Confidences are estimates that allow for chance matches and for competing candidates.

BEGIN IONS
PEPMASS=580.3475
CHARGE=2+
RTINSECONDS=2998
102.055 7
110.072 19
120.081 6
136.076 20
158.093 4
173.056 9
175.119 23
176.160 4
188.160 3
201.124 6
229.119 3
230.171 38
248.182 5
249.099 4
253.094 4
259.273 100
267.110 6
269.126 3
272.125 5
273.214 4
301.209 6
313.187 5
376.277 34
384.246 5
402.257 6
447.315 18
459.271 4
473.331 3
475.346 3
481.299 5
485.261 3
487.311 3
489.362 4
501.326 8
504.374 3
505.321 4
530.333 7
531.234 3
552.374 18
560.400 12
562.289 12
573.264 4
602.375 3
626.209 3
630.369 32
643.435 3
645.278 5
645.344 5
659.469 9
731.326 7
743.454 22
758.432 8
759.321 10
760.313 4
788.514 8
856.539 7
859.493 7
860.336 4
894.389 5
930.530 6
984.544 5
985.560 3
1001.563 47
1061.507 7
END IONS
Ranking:
#1 [TMT6plex]-ATVELLER [very high, 99%]
Mods: a TMT 6/10/11-plex tag on the N-terminus
Formula: C48[13C]4H91N12[15N]O16
Calculated mass: 1158.6811 Da
Precursor mass error: -0.6 ppm
Explained intensity: 28%
Bond coverage: 7 of 7
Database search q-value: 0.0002
Protein: Lactate utilization protein A (lutA, O07020)
Location: 21-28
Precursor neutral mass: 1158.680 Da
Order not fixed by the main ion series: none
What each peak is: y1 (175.119), y4 (530.333), y7 (859.493), b1 (301.209), b2 (402.257), b3 (501.326), b4 (630.369), b5 (743.454), b6 (856.539), y1-NH3 (158.093), b2-H2O (384.246), a1 (273.214), a3 (473.331), a4 (602.375), ELLE internal (485.261), Imm-E (102.055), intact tag (230.171)

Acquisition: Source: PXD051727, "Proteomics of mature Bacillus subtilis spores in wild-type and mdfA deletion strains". The sample is from Bacillus subtilis PY79. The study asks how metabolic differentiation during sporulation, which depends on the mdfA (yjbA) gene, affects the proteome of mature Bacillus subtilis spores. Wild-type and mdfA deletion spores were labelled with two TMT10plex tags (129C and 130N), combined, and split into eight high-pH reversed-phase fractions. The sample: strain: PY79; material: mature spores; extract: high pH reversed-phase peptide fraction; fraction: 1. The sample was digested using trypsin. What were the spectra measured on? Orbitrap Fusion.